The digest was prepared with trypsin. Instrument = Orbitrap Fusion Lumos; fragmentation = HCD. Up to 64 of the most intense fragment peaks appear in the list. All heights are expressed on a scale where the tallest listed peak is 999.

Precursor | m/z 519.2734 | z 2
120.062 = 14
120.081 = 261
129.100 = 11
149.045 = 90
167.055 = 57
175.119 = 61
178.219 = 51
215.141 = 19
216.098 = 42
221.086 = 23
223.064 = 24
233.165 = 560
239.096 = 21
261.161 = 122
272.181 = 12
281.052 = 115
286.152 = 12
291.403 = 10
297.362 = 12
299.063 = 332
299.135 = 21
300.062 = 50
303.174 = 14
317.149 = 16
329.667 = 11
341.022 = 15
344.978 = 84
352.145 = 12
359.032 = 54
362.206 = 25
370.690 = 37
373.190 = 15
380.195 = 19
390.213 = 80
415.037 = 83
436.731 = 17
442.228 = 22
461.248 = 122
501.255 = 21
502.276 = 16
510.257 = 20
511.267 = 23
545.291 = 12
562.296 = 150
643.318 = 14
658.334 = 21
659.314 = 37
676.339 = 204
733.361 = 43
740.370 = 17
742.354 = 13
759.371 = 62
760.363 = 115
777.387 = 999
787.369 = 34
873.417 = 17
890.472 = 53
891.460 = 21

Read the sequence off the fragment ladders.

The uncharged mass of the precursor at m/z 519.2734 (2+) is 1036.532 Da.

From a start of water plus a proton (19.018), the y ions read from the C-terminal end:
y1 175.119: +156.101 = R
y3 390.213: +215.094 = a gap (could be N + T, or Q + S, in either order)
y4 461.248: +71.035 = A
y5 562.296: +101.048 = T
y6 676.339: +114.043 = N
y7 777.387: +101.048 = T
y8 890.472: +113.085 = L/I
Difference between MH+ and the last y ion: 147.07 = F

b ladder, read from the N-terminal end, beginning with a proton (1.007):
b2 261.161: +260.154 = a gap (could be F + L/I, in either order)
b3 362.206: +101.045 = T

So far the sequence reads FLTNTA<gap 215.094>R, with masses in place of the unread parts. Mass does not tell L from I, so L stands for either.

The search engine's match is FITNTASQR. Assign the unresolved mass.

The gap of 215.094 is SQ, calculated 215.091.
Total: 1036.530 Da calculated, 1036.532 Da from the precursor.

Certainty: 0.99
Fragment matches: y7 = 777.39, a2 = 233.17, F immonium = 120.08, y6 = 676.34, y5 = 562.30, b2 = 261.16, y4 = 461.25, y7-NH3 = 760.36, y3 = 390.21, y7-H2O = 759.37, y1 = 175.12, y8 = 890.47, internal-TN = 216.10, y6-NH3 = 659.31, b3 = 362.21, y6-H2O = 658.33, internal-TNT-H2O = 299.14, internal-IT = 215.14, y7-H2O++ = 380.20, y8-H2O++ = 436.73, internal-TNT = 317.15, y2-NH3 = 286.15, y6-H2O++ = 329.67